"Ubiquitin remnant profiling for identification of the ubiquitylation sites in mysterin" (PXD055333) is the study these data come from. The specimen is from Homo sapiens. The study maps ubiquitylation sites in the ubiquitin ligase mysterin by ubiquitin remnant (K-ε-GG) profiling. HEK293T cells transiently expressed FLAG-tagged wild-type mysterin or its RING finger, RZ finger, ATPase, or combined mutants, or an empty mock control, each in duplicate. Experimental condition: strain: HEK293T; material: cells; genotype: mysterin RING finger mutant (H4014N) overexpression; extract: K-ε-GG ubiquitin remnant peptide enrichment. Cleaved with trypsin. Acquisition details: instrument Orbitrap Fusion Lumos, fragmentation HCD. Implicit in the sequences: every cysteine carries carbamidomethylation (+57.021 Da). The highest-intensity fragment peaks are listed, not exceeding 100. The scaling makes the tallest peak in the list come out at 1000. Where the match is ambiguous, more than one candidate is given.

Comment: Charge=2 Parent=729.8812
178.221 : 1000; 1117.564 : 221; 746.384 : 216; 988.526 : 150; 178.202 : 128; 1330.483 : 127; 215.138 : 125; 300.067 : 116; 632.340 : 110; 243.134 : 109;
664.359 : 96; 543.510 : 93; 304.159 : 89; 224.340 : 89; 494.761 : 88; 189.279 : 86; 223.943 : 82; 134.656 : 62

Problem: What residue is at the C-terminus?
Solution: R = arginine.

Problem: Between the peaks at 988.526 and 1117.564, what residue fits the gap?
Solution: Delta = 129.038; match: glutamate (E) (residue mass 129.043).

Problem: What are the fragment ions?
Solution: y2 +ER 304.159; y5 +SQL 632.340; y6 +N 746.384; y7 +K[GG] 988.526; y7++ 494.761; y8 +E 1117.564; b2 +EL 243.134; a2 215.138

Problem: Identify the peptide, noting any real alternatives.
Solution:
* ELVEK[GG]NSQLER (prob. 99%)

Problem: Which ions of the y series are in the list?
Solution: y2, y5, y6, y7 and y8.

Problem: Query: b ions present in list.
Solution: b2.

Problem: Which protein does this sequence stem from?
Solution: TSC22 domain family protein 3 (TSC22D3, Q99576), residues 82 to 92.

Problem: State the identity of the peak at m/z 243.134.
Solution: The annotation at m/z 243.134 is b2, which stands for the first 2 residues (EL), charge 1+.